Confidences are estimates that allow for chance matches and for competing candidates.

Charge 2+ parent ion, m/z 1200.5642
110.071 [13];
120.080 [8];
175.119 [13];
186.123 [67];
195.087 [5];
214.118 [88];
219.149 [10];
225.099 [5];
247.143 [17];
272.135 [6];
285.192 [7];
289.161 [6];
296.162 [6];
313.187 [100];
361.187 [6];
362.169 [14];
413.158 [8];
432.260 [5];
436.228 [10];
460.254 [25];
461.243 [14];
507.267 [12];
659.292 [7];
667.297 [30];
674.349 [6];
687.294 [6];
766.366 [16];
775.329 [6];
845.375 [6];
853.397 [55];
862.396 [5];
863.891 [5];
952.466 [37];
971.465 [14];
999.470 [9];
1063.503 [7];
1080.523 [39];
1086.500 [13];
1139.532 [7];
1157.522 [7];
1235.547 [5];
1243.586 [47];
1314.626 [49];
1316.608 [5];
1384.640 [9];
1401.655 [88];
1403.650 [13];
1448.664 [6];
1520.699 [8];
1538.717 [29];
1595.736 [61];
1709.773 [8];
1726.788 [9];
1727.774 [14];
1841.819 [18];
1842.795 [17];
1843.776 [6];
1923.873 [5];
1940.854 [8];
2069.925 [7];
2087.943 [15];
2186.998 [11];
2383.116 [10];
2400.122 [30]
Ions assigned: 175.119 y1 +R, 289.161 y2 +N, 436.228 y3 +F, 507.267 y4 +A, 667.297 y5 +C[Carbamidomethyl], 766.366 y6 +V, 853.397 y7 +S, 952.466 y8 +V, 1080.523 y9 +Q, 1243.586 y10 +Y, 1314.626 y11 +A, 1401.655 y12 +S, 1538.717 y13 +H, 1595.736 y14 +G, 1726.788 y15 +M, 863.891 y15^2, 1940.854 y17 +VD, 2087.943 y18 +F, 2186.998 y19 +V, 214.118 b2 +NV, 313.187 b3 +V, 460.254 b4 +F, 674.349 b6 +VD, 999.470 b9 +MGH, 1086.500 b10 +S, 1448.664 b13 +AYQ, 272.135 y2-17, 1063.503 y9-17, 1384.640 y12-17, 1520.699 y13-18, 2069.925 y18-18, 296.162 b3-17, 1139.532 b11-18, 186.123 a2, 285.192 a3, 432.260 a4, 2400.122 p, 195.087 int(GH), 219.149 int(VF-28), 225.099 int(HS), 247.143 int(VF), 362.169 int(FVD), 413.158 int(MGHS), 110.071 imm(H), 120.080 imm(F)
Shortlist:
1) NVVFVDMGHSAYQVSVC[Carbamidomethyl]AFNR - very strong
Cleavages seen: 18 of 20
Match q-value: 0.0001
Neutral mass: 2399.114 Da
Order not shown by the fragments: N1-V2, V5-D6

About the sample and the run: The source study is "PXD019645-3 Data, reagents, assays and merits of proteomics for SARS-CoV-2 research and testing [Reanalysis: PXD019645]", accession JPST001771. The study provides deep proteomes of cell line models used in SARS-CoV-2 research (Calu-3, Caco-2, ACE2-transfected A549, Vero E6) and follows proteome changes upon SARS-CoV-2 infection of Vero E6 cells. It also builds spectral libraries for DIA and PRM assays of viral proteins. Protease: trypsin. The experiment used Orbitrap Fusion Lumos as its mass spectrometer.